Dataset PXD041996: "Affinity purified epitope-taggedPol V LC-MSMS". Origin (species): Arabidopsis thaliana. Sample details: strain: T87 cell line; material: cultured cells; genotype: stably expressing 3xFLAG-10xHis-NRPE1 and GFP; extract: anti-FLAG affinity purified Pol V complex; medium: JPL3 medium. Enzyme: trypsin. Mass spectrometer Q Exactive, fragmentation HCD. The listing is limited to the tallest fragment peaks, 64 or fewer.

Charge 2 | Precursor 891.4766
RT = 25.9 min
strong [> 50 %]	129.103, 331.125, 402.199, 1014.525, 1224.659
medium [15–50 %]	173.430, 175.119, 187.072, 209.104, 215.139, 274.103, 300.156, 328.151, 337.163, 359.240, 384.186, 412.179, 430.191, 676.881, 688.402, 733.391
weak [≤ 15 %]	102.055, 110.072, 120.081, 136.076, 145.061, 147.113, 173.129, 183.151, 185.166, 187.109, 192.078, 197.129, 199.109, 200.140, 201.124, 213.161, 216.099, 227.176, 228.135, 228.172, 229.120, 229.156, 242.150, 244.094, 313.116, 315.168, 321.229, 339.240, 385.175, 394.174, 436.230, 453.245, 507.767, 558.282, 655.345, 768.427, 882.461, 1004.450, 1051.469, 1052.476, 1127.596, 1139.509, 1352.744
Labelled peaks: y1 +R 175.119, y3 +AL 359.240, y6 +ITD 688.402, y9 +PND 1014.525, y9++ 507.767, y10 +L 1127.596, y11 +P 1224.659, y12 +K 1352.744, y12++ 676.881, b2 +SG 145.061, b3 +E 274.103, b4 +G 331.125, b5 +V 430.191, b6 +K 558.282, b7 +P 655.345, b8 +L 768.427, b4-H2O 313.116, b5-H2O 412.179, a5 402.199, parent-H2O++ 882.461, int(GE) 187.072, int(IT-H2O) 197.129, int(DI-CO) 201.124, int(IT) 215.139, int(VK) 228.172, int(DI) 229.120, int(GEG) 244.094, int(DAL) 300.156, int(KPL) 339.240, imm(E) 102.055
Interpretation: SGEGVKPLPNDITDALR, secure
Mods: none
Molecular formula: C76H128N22O27
Theoretical neutral mass: 1780.9319 Da
Matched intensity: 63%
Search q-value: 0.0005
Neutral mass: 1780.939 Da
Stretches of unproven order: S1-G2, P9-D11, I12-D14, A15-L16